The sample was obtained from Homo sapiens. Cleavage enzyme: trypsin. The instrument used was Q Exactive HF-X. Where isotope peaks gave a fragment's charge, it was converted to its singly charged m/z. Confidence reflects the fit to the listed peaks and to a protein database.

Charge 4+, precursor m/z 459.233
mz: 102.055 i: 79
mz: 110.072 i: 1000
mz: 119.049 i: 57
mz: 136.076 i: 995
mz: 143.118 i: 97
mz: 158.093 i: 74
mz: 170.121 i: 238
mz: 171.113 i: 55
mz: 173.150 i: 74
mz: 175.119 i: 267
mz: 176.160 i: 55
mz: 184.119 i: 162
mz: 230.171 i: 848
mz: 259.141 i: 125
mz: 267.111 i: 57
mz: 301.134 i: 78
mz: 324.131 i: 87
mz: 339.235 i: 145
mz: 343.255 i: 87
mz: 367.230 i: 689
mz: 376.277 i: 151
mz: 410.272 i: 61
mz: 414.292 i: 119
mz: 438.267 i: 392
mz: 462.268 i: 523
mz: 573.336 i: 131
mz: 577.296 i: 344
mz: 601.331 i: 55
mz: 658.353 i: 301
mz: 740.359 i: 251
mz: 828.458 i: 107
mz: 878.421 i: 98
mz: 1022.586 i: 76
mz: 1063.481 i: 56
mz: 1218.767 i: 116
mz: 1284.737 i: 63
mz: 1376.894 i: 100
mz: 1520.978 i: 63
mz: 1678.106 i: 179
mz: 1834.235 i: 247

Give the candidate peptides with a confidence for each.
(tmt)-HAYGLGEHYN(deam)SVTR (prob. 0.99)

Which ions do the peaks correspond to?
* 175.12 = y1
* 462.27 = y4
* 577.30 = y5
* 740.36 = y6
* 1063.48 = y9
* 367.23 = b1
* 184.12 = b1(2+)
* 438.27 = b2
* 601.33 = b3
* 658.35 = b4
* 828.46 = b6
* 158.09 = y1-NH3
* 259.14 = y2-NH3
* 339.24 = a1
* 410.27 = a2
* 573.34 = a3
* 143.12 = internal GL-CO
* 171.11 = internal GL
* 267.11 = internal EH
* 324.13 = internal GEH
* 102.06 = E immonium
* 110.07 = H immonium
* 136.08 = Y immonium
* 230.17 = intact tag

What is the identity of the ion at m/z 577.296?
mz=577.296; ion=y5; description=the last 5 residues (NSVTR), charge 1+

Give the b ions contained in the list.
b1, b2, b3, b4 and b6.

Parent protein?
Deubiquitinase OTUD6B (OTUD6B, Q8N6M0), residues 270 to 283.